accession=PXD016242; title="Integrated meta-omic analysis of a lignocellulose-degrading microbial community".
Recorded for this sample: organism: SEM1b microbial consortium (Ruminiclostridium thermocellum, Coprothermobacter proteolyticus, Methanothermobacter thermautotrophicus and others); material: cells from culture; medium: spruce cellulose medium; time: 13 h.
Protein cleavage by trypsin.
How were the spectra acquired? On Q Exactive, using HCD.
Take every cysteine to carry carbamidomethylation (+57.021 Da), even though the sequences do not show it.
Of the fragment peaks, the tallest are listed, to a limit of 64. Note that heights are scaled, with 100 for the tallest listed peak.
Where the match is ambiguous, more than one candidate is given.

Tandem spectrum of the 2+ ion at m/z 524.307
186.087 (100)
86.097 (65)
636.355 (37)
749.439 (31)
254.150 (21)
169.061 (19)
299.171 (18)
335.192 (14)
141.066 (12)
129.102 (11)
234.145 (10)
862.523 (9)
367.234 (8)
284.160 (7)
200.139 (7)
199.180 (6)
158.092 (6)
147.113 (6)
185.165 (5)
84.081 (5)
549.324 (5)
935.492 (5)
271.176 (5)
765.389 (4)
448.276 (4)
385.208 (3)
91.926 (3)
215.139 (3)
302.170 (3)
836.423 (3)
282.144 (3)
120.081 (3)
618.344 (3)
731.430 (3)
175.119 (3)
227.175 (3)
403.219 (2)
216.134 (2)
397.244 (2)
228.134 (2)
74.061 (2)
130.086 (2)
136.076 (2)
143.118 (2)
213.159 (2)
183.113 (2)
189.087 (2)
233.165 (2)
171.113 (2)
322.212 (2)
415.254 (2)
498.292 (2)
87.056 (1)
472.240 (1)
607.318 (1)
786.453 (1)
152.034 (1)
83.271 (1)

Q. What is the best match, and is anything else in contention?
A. ANILSTLTSK (confidence 99%)

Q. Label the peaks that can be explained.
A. imm. T = 74.061, imm. K-NH3 = 84.081, imm. L/I = 86.097, imm. N = 87.056, y1-H2O = 129.102, y1-NH3 = 130.086, y1 = 147.113, a2 = 158.092, b2-NH3 = 169.061, b2 = 186.087, int. ST = 189.087, int. IL-CO = 199.180, int. NI-CO = 200.139, int. TL = 215.139, y2-H2O = 216.134, int. IL = 227.175, int. NI = 228.134, y2 = 234.145, a3 = 271.176, b3-NH3 = 282.144, int. LST-H2O = 284.160, b3 = 299.171, int. LST = 302.170, y3 = 335.192, int. STLT = 403.219, int. ILST = 415.254, y4 = 448.276, y5 = 549.324, y6-H2O = 618.344, y6 = 636.355, y7-H2O = 731.430, y7 = 749.439, y8 = 862.523

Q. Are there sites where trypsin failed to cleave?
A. No.